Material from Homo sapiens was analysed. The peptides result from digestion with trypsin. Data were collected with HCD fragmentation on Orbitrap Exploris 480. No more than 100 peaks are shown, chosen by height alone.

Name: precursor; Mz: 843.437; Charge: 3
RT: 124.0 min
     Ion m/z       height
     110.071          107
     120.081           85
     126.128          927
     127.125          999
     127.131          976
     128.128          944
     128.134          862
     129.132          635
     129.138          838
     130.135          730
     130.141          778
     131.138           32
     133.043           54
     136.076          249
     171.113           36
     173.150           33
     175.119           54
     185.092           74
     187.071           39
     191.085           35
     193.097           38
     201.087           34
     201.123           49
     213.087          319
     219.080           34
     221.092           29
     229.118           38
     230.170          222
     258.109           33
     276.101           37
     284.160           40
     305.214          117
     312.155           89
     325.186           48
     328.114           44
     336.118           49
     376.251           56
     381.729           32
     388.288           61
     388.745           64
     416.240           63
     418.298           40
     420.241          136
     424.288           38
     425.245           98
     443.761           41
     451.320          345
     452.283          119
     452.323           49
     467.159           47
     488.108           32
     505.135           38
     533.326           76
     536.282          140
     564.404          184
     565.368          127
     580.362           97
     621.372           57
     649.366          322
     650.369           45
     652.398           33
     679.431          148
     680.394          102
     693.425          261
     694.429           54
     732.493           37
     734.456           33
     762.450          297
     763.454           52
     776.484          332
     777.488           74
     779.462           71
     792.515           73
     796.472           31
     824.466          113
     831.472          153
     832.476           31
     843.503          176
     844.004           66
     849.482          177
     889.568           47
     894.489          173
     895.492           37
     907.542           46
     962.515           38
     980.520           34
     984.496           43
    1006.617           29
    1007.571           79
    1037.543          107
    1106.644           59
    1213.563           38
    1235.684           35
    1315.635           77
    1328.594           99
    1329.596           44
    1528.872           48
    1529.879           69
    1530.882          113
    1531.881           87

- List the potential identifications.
  [TMTpro]-FLQMC[Carbamidomethyl]NDDPDVLPDLK[TMTpro]
Confidence in the match: very strong, 99%

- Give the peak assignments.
  120.081 Imm-F, 126.128 tag reporter, 127.125 tag reporter, 127.131 tag reporter, 128.128 tag reporter, 128.134 tag reporter, 129.132 tag reporter, 129.138 tag reporter, 130.135 tag reporter, 130.141 tag reporter, 131.138 tag reporter, 133.043 Imm-C(cam), 305.214 tag ion, 312.155 internal-PDV, 328.114 internal-DDP, 388.745 y4^2+, 424.288 a1, 451.320 y1, 452.283 b1, 452.323 y1 M+1, 505.135 internal-C[Carbamidomethyl]NDD, 564.404 y2, 565.368 b2, 649.366 y9-H2O^2+, 679.431 y3, 693.425 b3, 694.429 b3 M+1, 776.484 y4, 777.488 y4 M+1, 796.472 a4, 824.466 b4, 889.568 y5, 984.496 b5, 1213.563 b7, 1328.594 b8, 1329.596 b8 M+1
Probably mixed in: [TMTpro]-DLFVDLVEK[TMTpro] (2+, m/z 843.50): 533.326 b2, 580.362 y2, 680.394 b3, 779.462 b4, 792.515 y4, 894.489 b5, 907.542 y5, 1006.617 y6, 1007.571 b6, 1106.644 b7, 1235.684 b8